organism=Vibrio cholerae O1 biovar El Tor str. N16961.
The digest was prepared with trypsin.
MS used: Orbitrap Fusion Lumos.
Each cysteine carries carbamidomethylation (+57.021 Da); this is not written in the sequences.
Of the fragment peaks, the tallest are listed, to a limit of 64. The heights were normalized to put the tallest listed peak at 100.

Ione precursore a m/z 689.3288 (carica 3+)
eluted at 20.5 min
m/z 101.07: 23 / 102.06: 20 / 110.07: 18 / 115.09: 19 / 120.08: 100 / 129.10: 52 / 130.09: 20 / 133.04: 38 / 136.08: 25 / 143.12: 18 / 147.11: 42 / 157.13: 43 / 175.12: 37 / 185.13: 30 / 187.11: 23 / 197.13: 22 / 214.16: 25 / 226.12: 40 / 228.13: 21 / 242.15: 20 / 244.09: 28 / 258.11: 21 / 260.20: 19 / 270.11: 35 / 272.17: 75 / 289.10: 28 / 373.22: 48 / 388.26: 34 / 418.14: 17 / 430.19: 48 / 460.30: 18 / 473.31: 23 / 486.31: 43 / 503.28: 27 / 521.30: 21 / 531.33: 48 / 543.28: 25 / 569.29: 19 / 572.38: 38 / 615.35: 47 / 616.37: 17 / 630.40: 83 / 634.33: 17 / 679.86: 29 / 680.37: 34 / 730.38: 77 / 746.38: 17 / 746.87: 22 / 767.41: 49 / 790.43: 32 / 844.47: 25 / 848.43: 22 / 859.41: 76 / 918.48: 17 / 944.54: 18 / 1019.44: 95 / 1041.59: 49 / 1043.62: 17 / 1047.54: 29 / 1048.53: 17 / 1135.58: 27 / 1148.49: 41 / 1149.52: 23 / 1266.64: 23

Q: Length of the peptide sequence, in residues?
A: Residue count: 17.

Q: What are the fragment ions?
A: 101.07 -> Imm-Q | 102.06 -> Imm-E | 120.08 -> Imm-F | 133.04 -> Imm-C(cam) | 157.13 -> int LA-28 | 175.12 -> y1 | 185.13 -> int LA | 258.11 -> int QE | 272.17 -> y2 | 289.10 -> int CQ | 373.22 -> y3 | 418.14 -> int CQE | 460.30 -> b4 | 486.31 -> y4 | 531.33 -> b5 | 615.35 -> y5 | 630.40 -> b6 | 730.38 -> y6 | 790.43 -> b7 | 859.41 -> y7 | 918.48 -> b8 | 1019.44 -> y8 | 1047.54 -> b9 | 1148.49 -> y9

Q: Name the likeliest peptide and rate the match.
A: KAFLAVCQECEDELTPR (99%)

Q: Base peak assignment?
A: m/z 120.08 is due to Imm-F, that is, the immonium ion of phenylalanine.